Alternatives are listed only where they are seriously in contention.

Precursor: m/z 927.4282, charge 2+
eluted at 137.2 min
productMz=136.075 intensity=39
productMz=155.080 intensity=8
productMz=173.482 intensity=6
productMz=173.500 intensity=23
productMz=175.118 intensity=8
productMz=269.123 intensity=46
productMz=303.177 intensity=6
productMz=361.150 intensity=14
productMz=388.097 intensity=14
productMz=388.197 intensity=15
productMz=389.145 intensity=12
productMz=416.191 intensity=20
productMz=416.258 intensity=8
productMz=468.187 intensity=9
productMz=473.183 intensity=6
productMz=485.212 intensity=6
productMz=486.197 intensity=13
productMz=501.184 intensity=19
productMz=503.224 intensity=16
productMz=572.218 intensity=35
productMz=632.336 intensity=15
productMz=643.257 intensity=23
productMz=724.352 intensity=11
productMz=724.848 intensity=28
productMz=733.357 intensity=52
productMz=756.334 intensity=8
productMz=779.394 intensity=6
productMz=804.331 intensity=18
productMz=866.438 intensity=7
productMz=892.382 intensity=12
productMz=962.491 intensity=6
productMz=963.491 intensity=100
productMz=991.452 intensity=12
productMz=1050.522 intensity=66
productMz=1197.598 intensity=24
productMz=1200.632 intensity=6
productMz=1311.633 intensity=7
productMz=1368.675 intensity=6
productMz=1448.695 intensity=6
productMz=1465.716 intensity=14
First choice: AN(-nh3)GYPGNFSPSFSELQR, 70%
Fragment annotation:
productMz=136.075 intensity=39 label=Imm-Y
productMz=155.080 intensity=8 label=internal-PG
productMz=173.482 intensity=6 label=n/a
productMz=173.500 intensity=23 label=n/a
productMz=175.118 intensity=8 label=y1+
productMz=269.123 intensity=46 label=internal-PGN
productMz=303.177 intensity=6 label=y2+
productMz=361.150 intensity=14 label=a4+
productMz=388.097 intensity=14 label=n/a
productMz=388.197 intensity=15 label=n/a
productMz=389.145 intensity=12 label=b4+
productMz=416.191 intensity=20 label=internal-PGNF
productMz=416.258 intensity=8 label=y3+
productMz=468.187 intensity=9 label=b5-H2O+
productMz=473.183 intensity=6 label=n/a
productMz=485.212 intensity=6 label=n/a
productMz=486.197 intensity=13 label=b5+
productMz=501.184 intensity=19 label=n/a
productMz=503.224 intensity=16 label=internal-PGNFS
productMz=572.218 intensity=35 label=n/a
productMz=632.336 intensity=15 label=y5+
productMz=643.257 intensity=23 label=n/a
productMz=724.352 intensity=11 label=y13-H2O++
productMz=724.848 intensity=28 label=y13-NH3++
productMz=733.357 intensity=52 label=y13++
productMz=756.334 intensity=8 label=n/a
productMz=779.394 intensity=6 label=n/a
productMz=804.331 intensity=18 label=b8+
productMz=866.438 intensity=7 label=y7+
productMz=892.382 intensity=12 label=n/a
productMz=962.491 intensity=6 label=n/a
productMz=963.491 intensity=100 label=y8+
productMz=991.452 intensity=12 label=n/a
productMz=1050.522 intensity=66 label=y9+
productMz=1197.598 intensity=24 label=y10+
productMz=1200.632 intensity=6 label=n/a
productMz=1311.633 intensity=7 label=y11+
productMz=1368.675 intensity=6 label=n/a
productMz=1448.695 intensity=6 label=y13-NH3+
productMz=1465.716 intensity=14 label=y13+

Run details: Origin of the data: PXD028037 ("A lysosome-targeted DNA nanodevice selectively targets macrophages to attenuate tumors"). The biological material was derived from Mus musculus. Protease for the digest: trypsin. Measured on Orbitrap Fusion Lumos (HCD).